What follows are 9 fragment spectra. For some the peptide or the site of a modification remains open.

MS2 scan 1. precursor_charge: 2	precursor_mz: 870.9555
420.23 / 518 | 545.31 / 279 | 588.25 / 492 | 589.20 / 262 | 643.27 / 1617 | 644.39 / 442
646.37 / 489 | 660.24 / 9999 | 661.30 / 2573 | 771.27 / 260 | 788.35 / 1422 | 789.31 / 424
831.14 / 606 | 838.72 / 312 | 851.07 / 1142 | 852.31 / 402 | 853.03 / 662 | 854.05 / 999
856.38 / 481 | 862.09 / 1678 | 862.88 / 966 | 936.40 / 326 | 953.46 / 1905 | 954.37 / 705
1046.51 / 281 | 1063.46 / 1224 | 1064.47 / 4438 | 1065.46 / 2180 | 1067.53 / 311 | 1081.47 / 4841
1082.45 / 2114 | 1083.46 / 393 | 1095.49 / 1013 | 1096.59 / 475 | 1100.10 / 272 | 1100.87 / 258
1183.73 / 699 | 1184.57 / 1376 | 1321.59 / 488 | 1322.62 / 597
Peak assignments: 420.23 = y4, 856.38 = y8, 953.46 = y9 +P, 1081.47 = y10 +Q, 545.31 = b5, 660.24 = b6 +D, 788.35 = b7 +Q, 1095.49 = b10 +PPL, 1321.59 = b12 +PE, 936.40 = y9-NH3, 1063.46 = y10-H2O, 1064.47 = y10-NH3, 643.27 = b6-NH3, 771.27 = b7-NH3, 1067.53 = a10, 862.09 = parent-H2O^2+, 644.39 = b6-NH3 isotope, 661.30 = b6 isotope, 789.31 = b7 isotope, 954.37 = y9 isotope, 1065.46 = y10-NH3 isotope, 1082.45 = y10 isotope, 1096.59 = b10 isotope
Peptide candidates:
* RAFGLDQPPLPETSGR	90%
Chemical formula: C76H121N23O24
Calculated mass: 1739.8955 Da
Precursor mass error: +0.6 ppm
Explained intensity: 80%
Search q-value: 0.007

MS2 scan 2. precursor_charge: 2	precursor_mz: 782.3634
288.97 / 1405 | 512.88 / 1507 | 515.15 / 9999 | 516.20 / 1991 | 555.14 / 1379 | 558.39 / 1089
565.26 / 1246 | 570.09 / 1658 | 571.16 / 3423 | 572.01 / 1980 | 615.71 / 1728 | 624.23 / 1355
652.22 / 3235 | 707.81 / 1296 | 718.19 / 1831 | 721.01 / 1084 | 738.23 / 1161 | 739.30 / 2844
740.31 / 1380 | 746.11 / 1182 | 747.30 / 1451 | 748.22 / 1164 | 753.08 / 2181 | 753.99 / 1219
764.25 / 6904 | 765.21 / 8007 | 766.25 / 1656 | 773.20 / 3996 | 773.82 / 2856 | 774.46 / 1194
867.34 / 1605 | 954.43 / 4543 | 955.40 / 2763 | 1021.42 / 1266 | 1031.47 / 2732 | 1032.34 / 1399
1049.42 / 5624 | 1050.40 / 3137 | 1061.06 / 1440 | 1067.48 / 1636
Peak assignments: 288.97 = y2 +NR, 515.15 = y4 +PE, 652.22 = y5 +H, 739.30 = y6 +S, 867.34 = y7 +Q, 954.43 = y8 +S, 1067.48 = y9 +L, 615.71 = y10^2+ +Y, 1049.42 = b9, 1031.47 = b9-H2O, 1021.42 = a9, 773.20 = parent-H2O^2+, 516.20 = y4 isotope, 740.31 = y6 isotope, 955.40 = y8 isotope, 1032.34 = b9-H2O isotope, 1050.40 = b9 isotope
Peptide candidates:
* FGEYLSQSHPENR	99%
Chemical formula: C68H98N20O23
Calculated mass: 1562.7114 Da
Precursor mass error: +0.6 ppm
Explained intensity: 52%
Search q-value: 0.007

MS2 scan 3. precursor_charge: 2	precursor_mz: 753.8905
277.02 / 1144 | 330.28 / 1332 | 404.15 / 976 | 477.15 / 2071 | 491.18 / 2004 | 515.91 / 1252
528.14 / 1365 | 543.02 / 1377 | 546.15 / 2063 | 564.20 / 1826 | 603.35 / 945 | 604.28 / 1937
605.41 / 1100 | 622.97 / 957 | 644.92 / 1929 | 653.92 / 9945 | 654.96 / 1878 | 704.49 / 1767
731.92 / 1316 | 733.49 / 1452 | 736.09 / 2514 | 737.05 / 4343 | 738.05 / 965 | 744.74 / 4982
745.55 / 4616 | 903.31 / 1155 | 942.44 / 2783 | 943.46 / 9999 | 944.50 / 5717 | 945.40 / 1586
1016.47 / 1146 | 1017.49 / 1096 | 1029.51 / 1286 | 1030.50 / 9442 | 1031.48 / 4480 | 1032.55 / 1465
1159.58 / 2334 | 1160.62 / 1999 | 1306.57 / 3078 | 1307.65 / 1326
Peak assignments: 404.15 = y4, 491.18 = y5 +S, 604.28 = y6 +L, 943.46 = y9 +PLE, 1030.50 = y10 +S, 515.91 = y10^2+, 1159.58 = y11 +E, 1306.57 = y12 +F, 653.92 = y12^2+, 704.49 = y13^2+ +T, 477.15 = b4, 564.20 = b5 +S, 903.31 = b8 +PLE, 1016.47 = b9 +L, 644.92 = y12-H2O^2+, 546.15 = b5-H2O, 744.74 = parent-H2O^2+, 944.50 = y9 isotope, 1031.48 = y10 isotope, 1160.62 = y11 isotope, 1307.65 = y12 isotope
Peptide candidates:
* VTFESPLELSAQ[+0.9840]GK	95%
Chemical formula: C67H107N15O24
Calculated mass: 1505.7613 Da
Precursor mass error: +3.4 ppm
Explained intensity: 68%
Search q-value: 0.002

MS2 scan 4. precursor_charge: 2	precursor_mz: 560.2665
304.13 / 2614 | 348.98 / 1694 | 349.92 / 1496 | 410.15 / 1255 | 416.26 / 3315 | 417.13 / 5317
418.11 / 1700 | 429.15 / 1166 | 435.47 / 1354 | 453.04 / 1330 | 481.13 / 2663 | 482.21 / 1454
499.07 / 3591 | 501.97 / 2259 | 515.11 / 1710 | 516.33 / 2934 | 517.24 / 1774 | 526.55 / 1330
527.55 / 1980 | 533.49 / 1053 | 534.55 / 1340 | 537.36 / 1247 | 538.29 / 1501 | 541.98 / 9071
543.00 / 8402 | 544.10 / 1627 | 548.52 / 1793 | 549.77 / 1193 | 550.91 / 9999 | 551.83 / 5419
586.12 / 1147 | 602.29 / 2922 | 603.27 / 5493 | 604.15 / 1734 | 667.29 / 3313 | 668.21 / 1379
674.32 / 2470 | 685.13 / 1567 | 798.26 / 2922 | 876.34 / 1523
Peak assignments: 304.13 = y2 +Q[+0.9840]R, 417.13 = y3 +I, 516.33 = y4 +V, 603.27 = y5 +S, 674.32 = y6 +A, 876.34 = y8 +DS, 429.15 = b4-NH3, 586.12 = b6-H2O, 685.13 = b7-H2O, 798.26 = b8-H2O, 550.91 = parent-H2O^2+
Peptide candidates:
* ENDSASVIQ[+0.9840]R	99%
Chemical formula: C44H74N14O20
Calculated mass: 1118.5204 Da
Precursor mass error: -1.7 ppm
Explained intensity: 34%
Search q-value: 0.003

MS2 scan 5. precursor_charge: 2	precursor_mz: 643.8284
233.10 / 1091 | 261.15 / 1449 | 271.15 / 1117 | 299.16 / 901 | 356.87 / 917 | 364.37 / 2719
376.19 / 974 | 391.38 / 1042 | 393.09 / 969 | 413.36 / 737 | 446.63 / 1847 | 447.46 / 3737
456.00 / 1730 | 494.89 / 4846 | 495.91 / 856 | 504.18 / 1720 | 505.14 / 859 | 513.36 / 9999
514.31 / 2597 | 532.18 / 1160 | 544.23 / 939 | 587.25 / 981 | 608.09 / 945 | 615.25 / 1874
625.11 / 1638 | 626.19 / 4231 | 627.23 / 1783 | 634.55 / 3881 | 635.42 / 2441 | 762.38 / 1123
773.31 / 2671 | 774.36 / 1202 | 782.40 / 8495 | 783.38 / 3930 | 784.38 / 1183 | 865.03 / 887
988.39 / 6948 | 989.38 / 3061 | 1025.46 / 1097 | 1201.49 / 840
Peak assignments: 446.63 = y4, 587.25 = y11^2+, 447.46 = b4, 544.23 = b5 +P, 615.25 = b6 +A, 513.36 = y10^2+ or b10^2+, 634.55 = parent-H2O^2+
Peptide candidates:
* NM[+15.9949]GKPAQ[+0.9840]PALSR	65%
* something unlisted	35%

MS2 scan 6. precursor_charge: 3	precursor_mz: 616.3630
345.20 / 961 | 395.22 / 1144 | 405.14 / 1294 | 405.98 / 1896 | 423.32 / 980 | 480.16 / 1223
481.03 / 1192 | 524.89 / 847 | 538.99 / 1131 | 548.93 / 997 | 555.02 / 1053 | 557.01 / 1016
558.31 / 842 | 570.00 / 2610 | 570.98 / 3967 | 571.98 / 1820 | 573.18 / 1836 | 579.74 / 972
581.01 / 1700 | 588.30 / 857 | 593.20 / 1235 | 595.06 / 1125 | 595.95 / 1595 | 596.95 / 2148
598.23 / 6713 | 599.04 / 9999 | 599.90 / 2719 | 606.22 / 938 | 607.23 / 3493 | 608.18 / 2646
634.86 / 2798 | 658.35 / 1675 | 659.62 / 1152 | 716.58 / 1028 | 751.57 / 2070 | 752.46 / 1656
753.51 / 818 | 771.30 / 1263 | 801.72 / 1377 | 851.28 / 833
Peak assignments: 345.20 = y3 +VVK, 658.35 = y6 +ELA, 771.30 = y7 +I, 634.86 = y12^2+, 395.22 = b4, 538.99 = b11^2+, 716.58 = b14^2+ +IEL, 801.72 = b16^2+ +AV, 851.28 = b17^2+ +V
Peptide candidates:
* PALLPSPEAEAIELAVVK	75%
* something unlisted	25%

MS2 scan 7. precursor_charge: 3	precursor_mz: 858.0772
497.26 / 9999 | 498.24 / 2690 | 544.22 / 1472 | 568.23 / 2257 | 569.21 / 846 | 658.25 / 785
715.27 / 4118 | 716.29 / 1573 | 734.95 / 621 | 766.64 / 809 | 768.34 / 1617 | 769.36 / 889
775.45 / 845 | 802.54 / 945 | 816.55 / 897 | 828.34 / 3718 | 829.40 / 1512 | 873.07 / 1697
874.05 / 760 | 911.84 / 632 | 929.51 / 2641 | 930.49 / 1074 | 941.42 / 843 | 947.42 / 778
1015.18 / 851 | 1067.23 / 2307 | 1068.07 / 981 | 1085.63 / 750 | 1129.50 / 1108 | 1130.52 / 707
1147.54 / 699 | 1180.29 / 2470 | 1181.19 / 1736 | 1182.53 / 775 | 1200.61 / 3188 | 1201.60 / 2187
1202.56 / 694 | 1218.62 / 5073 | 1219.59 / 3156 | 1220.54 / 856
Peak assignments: 544.22 = y5, 658.25 = y6 +N, 715.27 = y7 +G, 828.34 = y8 +L, 941.42 = y9 +I, 911.84 = y16^2+, 1067.23 = y19^2+ +PNV, 1180.29 = y21^2+ +PE, 734.95 = b13^2+, 816.55 = b14^2+ +Y, 873.07 = b15^2+ +I, 929.51 = b16^2+ +L, 1015.18 = b18^2+ +GN, 1085.63 = a10, 716.29 = y7 isotope, 829.40 = y8 isotope
Peptide candidates:
* VNPEPNVIHIM[+15.9949]GC[+47.9847]YILGNPNGEK	35%
* something unlisted	65%

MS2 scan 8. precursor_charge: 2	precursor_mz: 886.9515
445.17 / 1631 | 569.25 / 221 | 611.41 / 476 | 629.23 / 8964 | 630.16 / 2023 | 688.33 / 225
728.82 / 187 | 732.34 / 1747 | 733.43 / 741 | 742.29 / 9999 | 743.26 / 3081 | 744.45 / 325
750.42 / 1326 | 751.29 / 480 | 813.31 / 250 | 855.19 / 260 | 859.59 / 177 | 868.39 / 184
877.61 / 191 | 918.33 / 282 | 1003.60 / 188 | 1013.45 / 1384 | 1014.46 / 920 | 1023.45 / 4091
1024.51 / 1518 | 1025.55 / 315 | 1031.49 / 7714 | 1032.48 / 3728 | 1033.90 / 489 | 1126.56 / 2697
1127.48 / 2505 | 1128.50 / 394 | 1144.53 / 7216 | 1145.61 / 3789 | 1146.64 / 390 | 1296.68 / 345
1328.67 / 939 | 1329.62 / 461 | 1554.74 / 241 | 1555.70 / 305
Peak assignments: 445.17 = y4, 629.23 = y6 +PS, 742.29 = y7 +L, 1023.45 = y10 +PAL, 1296.68 = y13 +SGE, 750.42 = b7, 918.33 = b9 +PA, 1031.49 = b10 +L, 1144.53 = b11 +L, 1328.67 = b13 +PS, 1554.74 = b15 +PE, 732.34 = b7-H2O, 1013.45 = b10-H2O, 1126.56 = b11-H2O, 630.16 = y6 isotope, 733.43 = b7-H2O isotope, 743.26 = y7 isotope, 751.29 = b7 isotope, 1014.46 = b10-H2O isotope, 1024.51 = y10 isotope, 1032.48 = b10 isotope, 1145.61 = b11 isotope, 1329.62 = b13 isotope
Peptide candidates:
* VYTISGEPALLPSPEAE	90%
Chemical formula: C80H125N17O28
Calculated mass: 1771.8880 Da
Precursor mass error: +0.3 ppm
Explained intensity: 90%
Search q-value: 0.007

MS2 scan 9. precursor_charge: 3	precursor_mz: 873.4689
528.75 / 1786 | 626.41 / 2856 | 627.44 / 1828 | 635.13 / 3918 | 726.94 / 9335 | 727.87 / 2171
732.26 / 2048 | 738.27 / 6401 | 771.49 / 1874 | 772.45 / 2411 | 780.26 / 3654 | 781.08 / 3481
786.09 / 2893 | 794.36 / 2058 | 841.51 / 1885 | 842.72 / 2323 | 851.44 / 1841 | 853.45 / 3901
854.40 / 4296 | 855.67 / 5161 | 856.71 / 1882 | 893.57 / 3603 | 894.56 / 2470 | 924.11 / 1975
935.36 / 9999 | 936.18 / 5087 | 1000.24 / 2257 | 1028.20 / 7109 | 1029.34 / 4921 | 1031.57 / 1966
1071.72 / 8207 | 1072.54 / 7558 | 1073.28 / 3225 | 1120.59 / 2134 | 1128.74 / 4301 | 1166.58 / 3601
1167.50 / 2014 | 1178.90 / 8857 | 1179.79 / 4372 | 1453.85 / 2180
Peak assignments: no ion series assigned
Peptide candidates: no peptide assigned

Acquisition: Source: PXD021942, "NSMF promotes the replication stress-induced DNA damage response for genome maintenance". Taxonomy: Homo sapiens. Conditions of this sample: strain: HEK293T; material: cell lysate; extract: FLAG-M2 immunoprecipitation, in-gel digest. The digestion used trypsin. Fragmentation was carried out by CID, with Orbitrap Fusion Lumos as the instrument. The fragment scans are low resolution (about ±0.5 m/z).